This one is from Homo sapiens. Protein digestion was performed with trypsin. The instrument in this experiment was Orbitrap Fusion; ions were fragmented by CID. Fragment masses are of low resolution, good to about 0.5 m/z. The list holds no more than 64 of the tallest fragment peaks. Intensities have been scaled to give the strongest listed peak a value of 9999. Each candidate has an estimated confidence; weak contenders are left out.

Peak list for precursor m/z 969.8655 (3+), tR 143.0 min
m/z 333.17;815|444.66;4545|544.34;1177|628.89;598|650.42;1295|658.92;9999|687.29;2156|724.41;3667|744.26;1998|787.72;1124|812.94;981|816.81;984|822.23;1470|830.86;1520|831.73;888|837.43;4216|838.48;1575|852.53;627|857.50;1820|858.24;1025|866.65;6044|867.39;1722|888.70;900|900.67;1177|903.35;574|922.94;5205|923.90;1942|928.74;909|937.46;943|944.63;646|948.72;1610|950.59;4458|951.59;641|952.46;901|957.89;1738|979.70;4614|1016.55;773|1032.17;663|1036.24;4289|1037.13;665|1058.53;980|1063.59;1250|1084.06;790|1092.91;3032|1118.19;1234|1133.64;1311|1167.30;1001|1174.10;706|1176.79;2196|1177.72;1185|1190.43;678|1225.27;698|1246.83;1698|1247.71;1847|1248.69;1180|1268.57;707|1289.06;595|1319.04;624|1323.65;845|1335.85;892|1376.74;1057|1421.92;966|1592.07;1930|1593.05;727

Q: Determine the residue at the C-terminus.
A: Arginine [R].

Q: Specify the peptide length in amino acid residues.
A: The peptide has 23 residues.

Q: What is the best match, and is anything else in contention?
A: [TMT6plex]-ADK[TMT6plex]DQANDGLSSALLILYLDSAR
Reliability: 99%

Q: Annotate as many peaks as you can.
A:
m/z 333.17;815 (y3)|444.66;4545 (b4++)|544.34;1177 (b6++ or y5-NH3)|628.89;598 (none)|650.42;1295 (none)|658.92;9999 (b8++)|687.29;2156 (b9++)|724.41;3667 (y6)|744.26;1998 (b10++)|787.72;1124 (b11++ or y15-H2O++)|812.94;981 (none)|816.81;984 (none)|822.23;1470 (b12-H2O++)|830.86;1520 (b12++)|831.73;888 (none)|837.43;4216 (y7)|838.48;1575 (y7 iso1)|852.53;627 (none)|857.50;1820 (b13-H2O++)|858.24;1025 (none)|866.65;6044 (b13++)|867.39;1722 (none)|888.70;900 (b4)|900.67;1177 (none)|903.35;574 (none)|922.94;5205 (b14++)|923.90;1942 (none)|928.74;909 (none)|937.46;943 (none)|944.63;646 (none)|948.72;1610 (none)|950.59;4458 (y8)|951.59;641 (y8 iso1)|952.46;901 (none)|957.89;1738 (none)|979.70;4614 (b15++)|1016.55;773 (b5)|1032.17;663 (none)|1036.24;4289 (b16++)|1037.13;665 (none)|1058.53;980 (none)|1063.59;1250 (y9)|1084.06;790 (none)|1092.91;3032 (b17++)|1118.19;1234 (none)|1133.64;1311 (none)|1167.30;1001 (none)|1174.10;706 (b18++)|1176.79;2196 (y10)|1177.72;1185 (y10 iso1)|1190.43;678 (none)|1225.27;698 (none)|1246.83;1698 (y21++)|1247.71;1847 (y11)|1248.69;1180 (y11 iso1)|1268.57;707 (none)|1289.06;595 (none)|1319.04;624 (none)|1323.65;845 (none)|1335.85;892 (none)|1376.74;1057 (none)|1421.92;966 (y13)|1592.07;1930 (y15)|1593.05;727 (y15 iso1)

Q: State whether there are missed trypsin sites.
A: 1 skipped, after K3.

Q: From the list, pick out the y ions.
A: y3, y6, y7, y8, y9, y10, y11, y13, y15 and y21.